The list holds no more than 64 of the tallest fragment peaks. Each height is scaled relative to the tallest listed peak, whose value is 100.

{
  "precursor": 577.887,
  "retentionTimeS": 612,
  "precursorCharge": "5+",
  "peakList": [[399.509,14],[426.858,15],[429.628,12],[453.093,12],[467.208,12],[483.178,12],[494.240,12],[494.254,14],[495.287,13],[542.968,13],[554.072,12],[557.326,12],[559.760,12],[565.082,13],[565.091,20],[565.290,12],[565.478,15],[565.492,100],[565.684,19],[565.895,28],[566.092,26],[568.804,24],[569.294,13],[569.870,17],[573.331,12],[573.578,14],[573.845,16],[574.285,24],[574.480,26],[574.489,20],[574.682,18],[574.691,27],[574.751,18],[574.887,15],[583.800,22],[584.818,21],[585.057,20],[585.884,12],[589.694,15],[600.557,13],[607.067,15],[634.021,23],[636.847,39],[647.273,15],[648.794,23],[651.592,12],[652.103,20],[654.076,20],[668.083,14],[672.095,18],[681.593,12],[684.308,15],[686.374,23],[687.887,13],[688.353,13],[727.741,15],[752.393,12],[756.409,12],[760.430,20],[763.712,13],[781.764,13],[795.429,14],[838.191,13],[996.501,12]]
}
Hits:
  FATDDRREGM[Oxidation]TAFVEKRKANFKDH: weak
Neutral mass: 2884.399 Da
Matched peaks: precursor-CH4SO^5 (565.09), precursor-CH4SO^5 isotope (565.29), precursor-H2O^5 (574.29), precursor-NH3^5 (574.48), precursor-H2O^5 isotope (574.49), precursor-NH3^5 isotope (574.68), precursor-H2O^5 2nd isotope (574.69), precursor-H2O^5 3rd isotope (574.89), y10++ (636.85), b11++ (648.79), b12++ (684.31), y11++ (686.37), y13++ (795.43)

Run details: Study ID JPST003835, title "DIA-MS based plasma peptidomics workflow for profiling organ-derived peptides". Organism of origin: Mus musculus. These are peptides measured without any protease digest. For these measurements the instrument was timsTOF HT.